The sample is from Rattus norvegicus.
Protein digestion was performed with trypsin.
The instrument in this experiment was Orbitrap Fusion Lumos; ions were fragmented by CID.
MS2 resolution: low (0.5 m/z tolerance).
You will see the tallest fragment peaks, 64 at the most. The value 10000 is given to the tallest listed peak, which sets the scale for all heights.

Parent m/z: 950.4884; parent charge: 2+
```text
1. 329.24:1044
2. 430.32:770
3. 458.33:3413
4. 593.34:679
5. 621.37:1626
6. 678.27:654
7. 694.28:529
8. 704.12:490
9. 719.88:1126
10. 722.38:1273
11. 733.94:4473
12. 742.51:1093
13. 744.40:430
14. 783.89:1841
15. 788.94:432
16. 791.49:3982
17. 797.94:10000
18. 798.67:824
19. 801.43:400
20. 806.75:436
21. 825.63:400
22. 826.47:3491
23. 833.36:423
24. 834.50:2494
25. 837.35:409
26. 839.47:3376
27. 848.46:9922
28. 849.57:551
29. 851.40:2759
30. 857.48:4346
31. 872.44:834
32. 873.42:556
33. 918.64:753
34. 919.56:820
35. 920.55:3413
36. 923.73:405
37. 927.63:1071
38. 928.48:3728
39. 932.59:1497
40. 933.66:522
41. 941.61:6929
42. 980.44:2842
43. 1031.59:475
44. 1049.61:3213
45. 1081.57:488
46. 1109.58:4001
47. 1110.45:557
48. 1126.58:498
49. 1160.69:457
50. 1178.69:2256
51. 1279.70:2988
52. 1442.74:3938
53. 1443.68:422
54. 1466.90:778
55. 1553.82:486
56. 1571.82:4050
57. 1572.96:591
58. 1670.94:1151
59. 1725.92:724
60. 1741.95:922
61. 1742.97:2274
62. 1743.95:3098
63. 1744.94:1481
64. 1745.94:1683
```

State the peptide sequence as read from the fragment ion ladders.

The precursor has m/z 950.4884 and charge 2+, which gives a neutral mass of 1898.962 Da.

y fragments, read from the C-terminus, starting with one water and one proton (19.018):
y ion 791.49: +772.47 = an open gap
y ion 920.55: +129.06 = E
y ion 1049.61: +129.06 = E
y ion 1178.69: +129.08 = E
y ion 1279.70: +101.01 = T
y ion 1442.74: +163.04 = Y
y ion 1571.82: +129.08 = E
What is left from the last y ion to MH+: 328.15 = V with the terminal +229.16

b series from the N-terminal end, starting value H+ (1.007):
b1 329.24: +328.23 = V with the terminal +229.16
b2 458.33: +129.09 = E
b3 621.37: +163.04 = Y
b4 722.38: +101.01 = T
b5 851.40: +129.02 = E
b6 980.44: +129.04 = E
b7 1109.58: +129.14 = E
b8 1466.90: +357.32 = K(+229.16)
Delta (MH+ - H2O - last b): 415.06 = an open gap

From these steps alone: [TMT6plex]-VEYTEEEK[TMT6plex][gap 415.06].

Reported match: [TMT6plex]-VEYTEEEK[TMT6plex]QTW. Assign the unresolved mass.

415.06 = QTW (calculated 415.186)
Total: 1898.967 Da calculated, 1898.962 Da from the precursor.

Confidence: 99%
Annotation:
329.24: b1
430.32: a2
458.33: b2
593.34: a3
621.37: b3
722.38: b4
733.94: b8++
791.49: y4
797.94: b9++
833.36: b5-H2O
848.46: b10++
851.40: b5
920.55: y5
941.61: parent-H2O++
980.44: b6
1031.59: y6-H2O
1049.61: y6
1081.57: a7
1109.58: b7
1110.45: b7 iso1
1160.69: y7-H2O
1178.69: y7
1279.70: y8
1442.74: y9
1443.68: y9 iso1
1466.90: b8
1553.82: y10-H2O
1571.82: y10
1572.96: y10 iso1